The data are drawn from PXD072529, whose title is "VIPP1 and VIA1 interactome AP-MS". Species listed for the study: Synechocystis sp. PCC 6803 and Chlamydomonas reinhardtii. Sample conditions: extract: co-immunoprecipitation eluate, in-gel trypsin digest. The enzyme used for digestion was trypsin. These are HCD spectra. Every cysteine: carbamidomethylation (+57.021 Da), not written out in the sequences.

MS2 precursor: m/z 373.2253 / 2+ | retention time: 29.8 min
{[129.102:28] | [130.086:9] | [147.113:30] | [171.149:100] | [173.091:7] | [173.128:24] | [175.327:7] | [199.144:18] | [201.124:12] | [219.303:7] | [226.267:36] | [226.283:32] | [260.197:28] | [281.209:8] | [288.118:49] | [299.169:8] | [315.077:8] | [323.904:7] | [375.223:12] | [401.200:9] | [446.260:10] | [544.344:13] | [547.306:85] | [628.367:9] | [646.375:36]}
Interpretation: VVTADLK
Confidence: near certain, 99%
Alternatives: none
Modifications: none
Calculated mass: 744.4382 Da
Bonds covered: 6 of 6
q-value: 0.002
From protein: FAS1 domain-containing protein (CHLRE_06g278170v5, A0A2K3DP33)
Precursor neutral mass: 744.436 Da
Residues the ladder does not order: none
Peak assignments:
mz,ion
171.149,a2
547.306,y5
288.118,int. TAD
646.375,y6
147.113,y1
129.102,y1-H2O
260.197,y2
173.128,int. VT-CO
199.144,b2
375.223,y3
201.124,int. VT
446.260,y4
628.367,y6-H2O
401.200,int. TADL
130.086,y1-NH3
173.091,int. TA